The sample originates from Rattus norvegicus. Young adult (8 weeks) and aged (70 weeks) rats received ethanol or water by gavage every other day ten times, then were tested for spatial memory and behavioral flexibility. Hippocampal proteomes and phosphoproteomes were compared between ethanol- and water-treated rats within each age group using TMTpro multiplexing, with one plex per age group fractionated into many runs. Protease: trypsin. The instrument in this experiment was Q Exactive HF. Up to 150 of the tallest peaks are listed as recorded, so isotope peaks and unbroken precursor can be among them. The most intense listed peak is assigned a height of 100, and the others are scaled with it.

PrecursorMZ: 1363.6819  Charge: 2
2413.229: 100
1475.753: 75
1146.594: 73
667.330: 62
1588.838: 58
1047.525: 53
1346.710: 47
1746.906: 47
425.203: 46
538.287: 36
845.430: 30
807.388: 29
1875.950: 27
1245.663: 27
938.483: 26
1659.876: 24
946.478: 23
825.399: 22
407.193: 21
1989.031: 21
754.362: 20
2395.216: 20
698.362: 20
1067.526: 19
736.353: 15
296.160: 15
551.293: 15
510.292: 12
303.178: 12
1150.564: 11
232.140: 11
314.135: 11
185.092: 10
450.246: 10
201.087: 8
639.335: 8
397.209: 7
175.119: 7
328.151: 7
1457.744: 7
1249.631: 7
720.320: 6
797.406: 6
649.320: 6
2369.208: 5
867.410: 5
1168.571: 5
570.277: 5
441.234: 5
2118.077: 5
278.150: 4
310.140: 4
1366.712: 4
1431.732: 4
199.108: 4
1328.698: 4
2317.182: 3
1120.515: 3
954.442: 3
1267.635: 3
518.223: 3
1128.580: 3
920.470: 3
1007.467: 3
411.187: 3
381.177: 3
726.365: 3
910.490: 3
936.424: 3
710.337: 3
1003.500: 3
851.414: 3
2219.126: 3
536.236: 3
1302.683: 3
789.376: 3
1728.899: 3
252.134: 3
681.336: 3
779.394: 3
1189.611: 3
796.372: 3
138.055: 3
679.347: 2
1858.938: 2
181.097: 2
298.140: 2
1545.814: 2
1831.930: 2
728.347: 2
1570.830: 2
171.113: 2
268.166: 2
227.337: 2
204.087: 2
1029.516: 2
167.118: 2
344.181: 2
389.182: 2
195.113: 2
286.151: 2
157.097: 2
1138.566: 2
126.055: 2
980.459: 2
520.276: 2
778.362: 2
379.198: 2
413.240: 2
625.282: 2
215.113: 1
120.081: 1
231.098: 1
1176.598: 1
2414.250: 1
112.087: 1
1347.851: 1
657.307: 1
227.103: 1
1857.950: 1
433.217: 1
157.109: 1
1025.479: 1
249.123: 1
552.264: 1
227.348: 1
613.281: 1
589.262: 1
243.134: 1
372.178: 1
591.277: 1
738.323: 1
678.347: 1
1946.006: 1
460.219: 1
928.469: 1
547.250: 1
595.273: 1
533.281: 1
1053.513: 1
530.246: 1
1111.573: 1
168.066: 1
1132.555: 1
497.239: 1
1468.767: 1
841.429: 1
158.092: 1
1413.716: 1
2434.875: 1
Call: (ac)-AAEPPTELESAIETVVTTFFTFAGR
Confidence: confident
Also possible: none found
PTMs: acetylation on the N-terminus; Error: +0.2 ppm; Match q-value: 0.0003; Observed mass: 2725.349 Da; Residues the ladder does not order: A1-A2
Identified fragments:
112.087 → immonium R-NH3
120.081 → immonium F
157.097 → a2
157.109 → y1-H2O
158.092 → y1-NH3
167.118 → int PP-CO
171.113 → int PT-CO
175.119 → y1
181.097 → int PT-H2O
185.092 → b2
195.113 → int PP
199.108 → int PT
201.087 → int AE
215.113 → y2-NH3
227.103 → int EP
231.098 → int TE
232.140 → y2
243.134 → int EL
249.123 → int TF
278.150 → int PPT-H2O
286.151 → y3-NH3
296.160 → int PPT
298.140 → int AEP
303.178 → y3
310.140 → int PTE-H2O
314.135 → b3
328.151 → int PTE
344.181 → int TEL
372.178 → int ELE
411.187 → b4
425.203 → int EPPT
433.217 → y4-NH3
441.234 → int PTEL
450.246 → y4
497.239 → int TTFF
533.281 → y5-H2O
538.287 → int PPTEL
551.293 → y5
570.277 → int PTELE
591.277 → b6-H2O
657.307 → int PTELES
667.330 → int PPTELE
681.336 → y6-NH3
698.362 → y6
720.320 → b7-H2O
845.430 → y7
851.414 → b8
928.469 → y8-H2O
938.483 → y17²⁺
946.478 → y8
980.459 → b9
1029.516 → y9-H2O
1047.525 → y9
1120.515 → b11-H2O
1128.580 → y10-H2O
1146.594 → y10
1245.663 → y11
1328.698 → y12-H2O
1346.710 → y12
1457.744 → y13-H2O
1475.753 → y13
1570.830 → y14-H2O
1588.838 → y14
1659.876 → y15
1728.899 → y16-H2O
1746.906 → y16
1857.950 → y17-H2O
1858.938 → y17-NH3
1875.950 → y17
1989.031 → y18
2118.077 → y19
2219.126 → y20
2395.216 → y22-H2O
2413.229 → y22
2414.250 → y22 iso1